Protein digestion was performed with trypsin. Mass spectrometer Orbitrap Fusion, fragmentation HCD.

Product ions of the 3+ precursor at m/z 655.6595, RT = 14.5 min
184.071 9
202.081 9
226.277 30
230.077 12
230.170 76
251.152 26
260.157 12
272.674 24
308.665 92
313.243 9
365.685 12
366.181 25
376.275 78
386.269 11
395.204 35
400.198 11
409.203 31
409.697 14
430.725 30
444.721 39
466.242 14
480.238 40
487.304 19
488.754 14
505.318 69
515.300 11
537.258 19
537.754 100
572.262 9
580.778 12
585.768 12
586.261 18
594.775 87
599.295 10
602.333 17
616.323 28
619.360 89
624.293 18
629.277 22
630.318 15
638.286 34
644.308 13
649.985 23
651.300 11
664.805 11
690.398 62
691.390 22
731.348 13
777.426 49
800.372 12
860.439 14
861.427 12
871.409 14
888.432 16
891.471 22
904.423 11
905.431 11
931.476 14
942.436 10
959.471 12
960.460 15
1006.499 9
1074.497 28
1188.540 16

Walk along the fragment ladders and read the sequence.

Taking the precursor at m/z 655.6595 with its charge of 3+, we get a neutral mass of 1963.957 Da.

y series, C-terminal residue first, counted from water plus a proton (19.018):
y1 376.275: +357.257 = K(+229.16)
y2 505.318: +129.043 = E
y3 619.360: +114.042 = N
y4 690.398: +71.038 = A
y5 777.426: +87.028 = S
y6 891.471: +114.045 = N
y7 1006.499: +115.028 = a gap consistent with D
Remainder from the last y ion to MH+: 958.46 = residues left unassigned

b fragments, read from the N-terminus, starting with one proton (1.007):
b1 386.269: +385.262 = R with the terminal +229.16
b3 616.323: +230.054 = a gap consistent with D + D
b(n) 888.432: +272.109 = residues left unassigned
b(n) 959.471: +71.039 = A
b(n) 1074.497: +115.026 = a gap consistent with D
b(n) 1188.540: +114.043 = N

The steps fix [+229.1629]-R<230.054><272.109>A<115.026>NSANEK[+229.1629], where a mass stands for residues that they leave open.

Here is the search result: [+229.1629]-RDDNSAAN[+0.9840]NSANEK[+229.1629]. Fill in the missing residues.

- DD: calculated 230.054, observed 230.054
- NSA: calculated 272.112, observed 272.109
- N[+0.9840]: calculated 115.027, observed 115.026
Total: 1963.960 Da calculated, 1963.957 Da from the precursor.

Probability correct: 98%
Peak identities:
184.071	int NS-H2O
202.081	int NS
230.077	int DN
230.170	tag ion
251.152	b2++
308.665	b3++
365.685	b4++
376.275	y1
386.269	b1
400.198	b5-H2O++
409.203	b5++
444.721	b6++
480.238	b7++
487.304	y2-H2O
505.318	y2
537.754	b8++
585.768	b9-H2O++
586.261	b9-NH3++
594.775	b9++
599.295	b3-NH3
602.333	y3-NH3
616.323	b3
619.360	y3
638.286	b10++
649.985	parent-NH3+++
664.805	b11-H2O++
690.398	y4
777.426	y5
800.372	b5-NH3
860.439	a6
871.409	b6-NH3
888.432	b6
891.471	y6
931.476	a7
942.436	b7-NH3
959.471	b7
1006.499	y7
1074.497	b8
1188.540	b9